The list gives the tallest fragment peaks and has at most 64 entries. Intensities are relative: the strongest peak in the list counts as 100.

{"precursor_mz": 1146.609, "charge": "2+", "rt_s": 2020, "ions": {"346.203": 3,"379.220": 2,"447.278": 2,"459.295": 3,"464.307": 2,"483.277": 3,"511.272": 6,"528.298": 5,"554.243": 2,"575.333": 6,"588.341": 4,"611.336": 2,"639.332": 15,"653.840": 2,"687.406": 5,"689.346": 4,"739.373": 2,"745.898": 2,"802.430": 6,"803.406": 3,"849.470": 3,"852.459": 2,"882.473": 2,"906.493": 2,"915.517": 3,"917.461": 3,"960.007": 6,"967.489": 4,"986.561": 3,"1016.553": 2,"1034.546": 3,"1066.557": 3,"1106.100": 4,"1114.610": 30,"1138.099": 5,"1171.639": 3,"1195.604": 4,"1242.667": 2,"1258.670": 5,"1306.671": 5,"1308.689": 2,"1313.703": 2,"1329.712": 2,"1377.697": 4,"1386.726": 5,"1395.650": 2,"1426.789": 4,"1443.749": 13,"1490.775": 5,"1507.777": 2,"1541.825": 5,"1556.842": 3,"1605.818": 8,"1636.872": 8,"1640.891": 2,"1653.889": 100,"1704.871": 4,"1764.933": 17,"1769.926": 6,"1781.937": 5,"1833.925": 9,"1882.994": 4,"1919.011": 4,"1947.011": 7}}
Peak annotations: y3 +QAK (346.203); y4 +I (459.295); y5 +E (588.341); y6 +V (687.406); y7 +D (802.430); y8 +I (915.517); y9 +A (986.561); y10 +Q (1114.610); y11 +G (1171.639); y12 +S (1258.670); y13 +A (1329.712); y14 +G (1386.726); y15 +G (1443.749); y16 +L (1556.842); y17 +P (1653.889); y18 +Q (1781.937); y19 +H (1919.011); y19(2+) (960.007); y20(2+) +I (1016.553); b4 (511.272); b5 +Q (639.332); b7 +PL (849.470); b8 +G (906.493); b10 +GA (1034.546); b13 +SGQ (1306.671); b13(2+) (653.840); b14 +A (1377.697); b14(2+) (689.346); b15 +I (1490.775); b15(2+) (745.898); b16 +D (1605.818); b16(2+) (803.406); b17 +V (1704.871); b18 +E (1833.925); b18(2+) (917.461); b19 +I (1947.011); y17-17 (1636.872); y18-17 (1764.933); y18-18(2+) (882.473); b5-64 (575.333); b13-64 (1242.667); b14-64 (1313.703); b15-64 (1426.789); b17-64 (1640.891); b18-64 (1769.926); a4 (483.277); a5 (611.336); p-17(2+) (1138.099)
Likeliest peptide: IM[Oxidation]IHQPLGGASGQAIDVEIQAK (secure)
PTMs: oxidation on M2; Elemental formula: C99H166N28O32S; Monoisotopic mass: 2291.1944 Da; Matched intensity: 88%; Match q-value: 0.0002; Stretches of unproven order: I1-M2, Q20-K22

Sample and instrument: Biological source: Arabidopsis thaliana. Conditions of this sample: strain: Col-0; time: 2.5 weeks growth; medium: soil, 16 hour photoperiod. The peptides result from digestion with trypsin. What were the spectra measured on? Q Exactive.